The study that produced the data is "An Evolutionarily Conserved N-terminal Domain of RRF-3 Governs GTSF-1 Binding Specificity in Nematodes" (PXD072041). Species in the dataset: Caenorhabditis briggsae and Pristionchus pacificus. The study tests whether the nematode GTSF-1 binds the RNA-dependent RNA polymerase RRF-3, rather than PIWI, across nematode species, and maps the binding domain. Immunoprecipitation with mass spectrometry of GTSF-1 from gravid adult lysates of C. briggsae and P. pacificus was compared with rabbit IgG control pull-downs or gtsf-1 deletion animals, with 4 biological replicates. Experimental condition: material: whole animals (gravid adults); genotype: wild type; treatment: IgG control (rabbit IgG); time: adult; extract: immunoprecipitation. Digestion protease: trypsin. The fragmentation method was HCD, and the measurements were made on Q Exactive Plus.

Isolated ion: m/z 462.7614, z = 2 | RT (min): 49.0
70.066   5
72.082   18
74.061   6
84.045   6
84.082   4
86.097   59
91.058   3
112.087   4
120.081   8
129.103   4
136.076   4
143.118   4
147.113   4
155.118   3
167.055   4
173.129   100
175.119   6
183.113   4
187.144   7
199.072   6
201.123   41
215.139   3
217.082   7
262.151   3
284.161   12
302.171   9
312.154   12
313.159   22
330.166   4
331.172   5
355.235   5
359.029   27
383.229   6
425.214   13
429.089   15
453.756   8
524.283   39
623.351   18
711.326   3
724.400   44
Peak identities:
175.119	y1 +R
262.151	y2 +S
425.214	y3 +Y
524.283	y4 +V
623.351	y5 +V
724.400	y6 +T
201.123	b2 +SL
302.171	b3 +T
183.113	b2-H2O
284.161	b3-H2O
383.229	b4-H2O
173.129	a2
453.756	parent-H2O^2
187.144	internal LT-CO
215.139	internal LT
72.082	imm V
74.061	imm T
86.097	imm L/I
112.087	imm R-NH3
136.076	imm Y
Rank 1: SLTVVYSR
Confidence: 0.99
Other contenders: n/a
Formula: C41H69N11O13; Calculated monoisotopic mass: 923.5076 Da; Precursor error: +0.7 ppm; Protein: Uncharacterized protein (WBGene00277085, A0A2A6BYN9); Protein positions: 60-67; Precursor neutral mass: 923.508 Da; Order taken from the database: S1-L2